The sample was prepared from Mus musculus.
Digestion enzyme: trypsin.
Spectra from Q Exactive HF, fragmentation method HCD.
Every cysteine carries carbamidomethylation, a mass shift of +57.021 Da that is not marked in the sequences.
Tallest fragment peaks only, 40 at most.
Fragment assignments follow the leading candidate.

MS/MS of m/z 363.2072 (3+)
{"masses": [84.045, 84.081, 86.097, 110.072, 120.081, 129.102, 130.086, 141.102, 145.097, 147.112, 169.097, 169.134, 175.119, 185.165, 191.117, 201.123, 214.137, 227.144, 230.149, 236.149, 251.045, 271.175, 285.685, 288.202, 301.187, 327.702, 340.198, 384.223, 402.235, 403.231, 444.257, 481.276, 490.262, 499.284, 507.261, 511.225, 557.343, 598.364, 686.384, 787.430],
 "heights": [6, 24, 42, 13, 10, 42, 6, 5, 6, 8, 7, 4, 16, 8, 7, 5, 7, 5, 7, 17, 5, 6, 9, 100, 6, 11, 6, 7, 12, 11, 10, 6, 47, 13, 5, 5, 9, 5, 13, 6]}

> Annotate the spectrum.
y1 (175.119), y2 (288.202), y3 (403.231), y4 (490.262), y6 (686.384), y7 (787.430), b3 (301.187), b4 (402.235), b5 (499.284), y2-NH3 (271.175), b4-H2O (384.223), b5-H2O (481.276), a2 (145.097), int TK (230.149), K-NH3 immonium (84.081), L/I immonium (86.097)

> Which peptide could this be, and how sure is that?
  ATKTPVSDLR - confident, 99%

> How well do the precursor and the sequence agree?
The deviation from the calculated m/z of 363.2084 is -3.3 ppm.

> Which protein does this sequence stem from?
Titin (Ttn, A2ASS6), residues 22410 to 22419.

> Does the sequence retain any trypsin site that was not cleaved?
1, on the C-terminal side of K3.